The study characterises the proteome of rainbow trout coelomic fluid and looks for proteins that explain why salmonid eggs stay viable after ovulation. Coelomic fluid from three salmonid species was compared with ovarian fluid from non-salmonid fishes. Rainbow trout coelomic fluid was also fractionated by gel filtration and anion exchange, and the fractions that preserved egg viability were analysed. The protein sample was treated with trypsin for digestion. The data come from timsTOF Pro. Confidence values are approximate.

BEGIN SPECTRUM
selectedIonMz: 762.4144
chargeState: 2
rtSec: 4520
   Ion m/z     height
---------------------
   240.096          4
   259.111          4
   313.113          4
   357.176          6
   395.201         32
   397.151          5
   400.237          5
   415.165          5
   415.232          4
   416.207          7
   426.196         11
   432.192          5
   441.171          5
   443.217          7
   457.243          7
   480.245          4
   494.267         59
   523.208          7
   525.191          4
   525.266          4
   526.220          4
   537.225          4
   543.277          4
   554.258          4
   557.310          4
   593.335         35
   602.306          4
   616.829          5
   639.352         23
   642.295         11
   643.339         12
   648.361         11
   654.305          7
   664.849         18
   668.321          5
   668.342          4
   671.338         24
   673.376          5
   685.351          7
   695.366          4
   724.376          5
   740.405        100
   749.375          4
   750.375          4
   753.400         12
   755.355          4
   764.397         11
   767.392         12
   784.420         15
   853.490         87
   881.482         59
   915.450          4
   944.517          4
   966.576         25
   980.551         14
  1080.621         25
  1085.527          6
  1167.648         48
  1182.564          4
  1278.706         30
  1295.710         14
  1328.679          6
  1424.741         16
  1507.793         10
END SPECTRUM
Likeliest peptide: VEQSNLLFVVYGR - 99%
Formula: C70H110N18O20; Monoisotopic mass: 1522.8144 Da; Precursor error: -0.1 ppm; Share of listed intensity explained: 67%; Backbone bonds with an ion: 10 of 12; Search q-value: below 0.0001; Measured neutral mass: 1522.814 Da
Peaks accounted for:
b3	357.176
y3	395.201
b4-H2O	426.196
y4	494.267
y5	593.335
y11-H2O++	639.352
a6	643.339
y11++	648.361
b6-NH3	654.305
b6	671.338
y6	740.405
precursor-H2O++	753.400
b7-NH3	767.392
b7	784.420
y7	853.490
y8	966.576
y9	1080.621
y10	1167.648
y11-NH3	1278.706
y11	1295.710
y12	1424.741